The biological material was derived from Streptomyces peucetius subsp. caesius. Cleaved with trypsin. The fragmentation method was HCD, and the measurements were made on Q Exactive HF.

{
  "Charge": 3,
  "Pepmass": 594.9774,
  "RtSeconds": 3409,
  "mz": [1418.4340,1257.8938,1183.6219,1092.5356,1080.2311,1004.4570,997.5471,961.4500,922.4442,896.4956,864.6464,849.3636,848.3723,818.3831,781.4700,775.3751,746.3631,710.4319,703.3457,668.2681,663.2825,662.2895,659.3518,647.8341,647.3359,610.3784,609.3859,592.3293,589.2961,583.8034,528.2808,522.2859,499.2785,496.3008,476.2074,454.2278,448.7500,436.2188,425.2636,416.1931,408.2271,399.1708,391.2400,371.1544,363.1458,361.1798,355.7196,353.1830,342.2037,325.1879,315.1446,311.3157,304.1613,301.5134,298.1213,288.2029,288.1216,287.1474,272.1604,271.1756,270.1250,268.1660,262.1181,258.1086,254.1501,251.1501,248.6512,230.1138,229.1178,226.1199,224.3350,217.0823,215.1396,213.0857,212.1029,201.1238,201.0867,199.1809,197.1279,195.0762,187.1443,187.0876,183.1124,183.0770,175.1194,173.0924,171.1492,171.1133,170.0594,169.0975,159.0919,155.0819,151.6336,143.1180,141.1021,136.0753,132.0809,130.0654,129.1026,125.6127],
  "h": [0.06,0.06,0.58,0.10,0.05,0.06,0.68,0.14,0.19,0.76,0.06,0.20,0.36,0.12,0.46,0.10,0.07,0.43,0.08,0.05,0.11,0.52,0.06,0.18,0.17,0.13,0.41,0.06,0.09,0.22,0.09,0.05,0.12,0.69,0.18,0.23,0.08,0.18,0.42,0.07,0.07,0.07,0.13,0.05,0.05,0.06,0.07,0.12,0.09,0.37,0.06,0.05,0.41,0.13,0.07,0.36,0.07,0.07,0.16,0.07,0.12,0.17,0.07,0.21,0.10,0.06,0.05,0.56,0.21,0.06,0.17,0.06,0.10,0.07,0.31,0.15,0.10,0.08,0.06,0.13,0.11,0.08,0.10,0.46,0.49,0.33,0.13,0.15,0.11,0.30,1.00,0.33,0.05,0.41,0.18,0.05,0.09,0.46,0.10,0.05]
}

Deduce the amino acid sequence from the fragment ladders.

The precursor m/z of 594.9774 at charge 3+ translates to a neutral mass of 1781.910 Da.

Stepping through the y ions from the C-terminus, beginning from water plus a proton (19.018):
y1 175.1194: +156.1016 = R
y2 288.2029: +113.0835 = L/I
y3 425.2636: +137.0607 = H
y4 496.3008: +71.0372 = A
y5 609.3859: +113.0851 = L/I
y6 710.4319: +101.0460 = T
y7 781.4700: +71.0381 = A
y8 896.4956: +115.0256 = D
y9 997.5471: +101.0515 = T
y10 1183.6219: +186.0748 = W
Beyond the last y ion, up to the whole peptide (MH+): 599.30 = an unread stretch

The b ladder begins at 1.007 (a proton) and is read from the N-terminus:
b2 201.0867: +200.0794 = a gap, perhaps A + E
b3 258.1086: +57.0219 = G

Joining the ladders at b 258.1086 and y 1183.6219: 342.19 = a gap, perhaps R + W

Reading, N- to C-terminus: [gap 200.0794]G[gap 342.19]WTDATLAHLR (unresolved stretches are given as masses). L stands for leucine or isoleucine, which have the same mass.

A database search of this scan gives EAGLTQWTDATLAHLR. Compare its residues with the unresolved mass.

200.0794 = EA (calculated 200.080)
342.19 = LTQ (calculated 342.190)
Its calculated mass is 1781.906 Da, and the precursor gives 1781.910.

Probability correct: 99%
Assigned peaks:
143.1180: int(GL-CO)
159.0919: immonium W
171.1133: int(GL)
173.0924: a2
175.1194: y1
183.0770: b2-H2O
187.1443: int(LT-CO)
197.1279: int(LT-H2O)
201.0867: b2
215.1396: int(LT)
217.0823: int(TD)
230.1138: a3
248.6512: y4^2
251.1501: int(HL)
254.1501: int(GLT-H2O)
258.1086: b3
271.1756: y2-NH3
272.1604: int(GLT)
288.1216: int(TDA)
288.2029: y2
315.1446: int(QW)
353.1830: b4-H2O
355.7196: y6^2
391.2400: y7^2
416.1931: int(TQW)
425.2636: y3
448.7500: y8^2
454.2278: b5-H2O
496.3008: y4
499.2785: y9^2
583.8034: y10-NH3^2
589.2961: parent-NH3^3
609.3859: y5
647.3359: y11-H2O^2
647.8341: y11-NH3^2
710.4319: y6
781.4700: y7
896.4956: y8
997.5471: y9
1183.6219: y10
Likely co-fragmented peptide: LDLWWGDER [z=2] - b2 229.1178, y2 304.1613, b3 342.2037, y4 476.2074, b4 528.2808, y5 662.2895, y6 848.3723, y7 961.4500